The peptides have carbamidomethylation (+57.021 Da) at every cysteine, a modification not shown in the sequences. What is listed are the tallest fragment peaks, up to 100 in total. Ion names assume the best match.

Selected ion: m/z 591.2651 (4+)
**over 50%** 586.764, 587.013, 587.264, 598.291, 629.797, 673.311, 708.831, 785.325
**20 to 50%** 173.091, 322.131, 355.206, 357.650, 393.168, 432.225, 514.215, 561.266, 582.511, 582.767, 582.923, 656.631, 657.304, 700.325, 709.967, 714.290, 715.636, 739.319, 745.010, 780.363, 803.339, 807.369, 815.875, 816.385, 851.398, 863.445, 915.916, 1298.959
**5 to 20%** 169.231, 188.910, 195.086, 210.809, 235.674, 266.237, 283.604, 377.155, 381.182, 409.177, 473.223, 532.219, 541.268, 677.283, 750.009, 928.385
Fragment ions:
| m/z | ion |
|---|---|
| 355.206 | y3 |
| 541.268 | y5 |
| 598.291 | y6 |
| 863.445 | y8 |
| 432.225 | y8^2 |
| 561.266 | y10^2 |
| 629.797 | y11^2 |
| 673.311 | y12^2 |
| 708.831 | y13^2 |
| 780.363 | y14^2 |
| 815.875 | y15^2 |
| 851.398 | y16^2 |
| 915.916 | y17^2 |
| 656.631 | y18^3 |
| 745.010 | y21^3 |
| 532.219 | b5 |
| 803.339 | b8 |
| 715.636 | b20^3 |
| 739.319 | b21^3 |
| 700.325 | y13-NH3^2 |
| 807.369 | y15-NH3^2 |
| 377.155 | b4-H2O |
| 514.215 | b5-H2O |
| 322.131 | b6-H2O^2 |
| 714.290 | b7-H2O |
| 357.650 | b7-H2O^2 |
| 785.325 | b8-H2O |
| 393.168 | b8-H2O^2 |
| 928.385 | b9-H2O |
| 173.091 | a2 |
| 586.764 | p-H2O^4 |
| 587.013 | p-NH3^4 |
| 195.086 | internal GH |
| 587.264 | p-NH3^4 M+1 |
Likeliest peptide: EAGHHEAAE(+14.02)ASHEEHKGGEHAK (0.90)
Chemical formula: C97H144N34O36
Calculated monoisotopic mass: 2361.0482 Da
Matched intensity: 78%
Protein: Quinol:cytochrome C oxidoreductase (Fjoh_1639, A5FJE2)
Protein positions: 63-84
Organism: Flavobacterium johnsoniae
Stretches of unproven order: A2-H4, H15-K16, G18-E19

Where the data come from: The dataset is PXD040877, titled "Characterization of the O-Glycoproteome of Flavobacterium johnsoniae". Species: Flavobacterium johnsoniae UW101. Sample conditions: strain: UW101; material: soluble fraction; extract: SDS-PAGE gel bands, trypsin digest. Digestion protease: trypsin. Spectra were acquired on Orbitrap Fusion Lumos.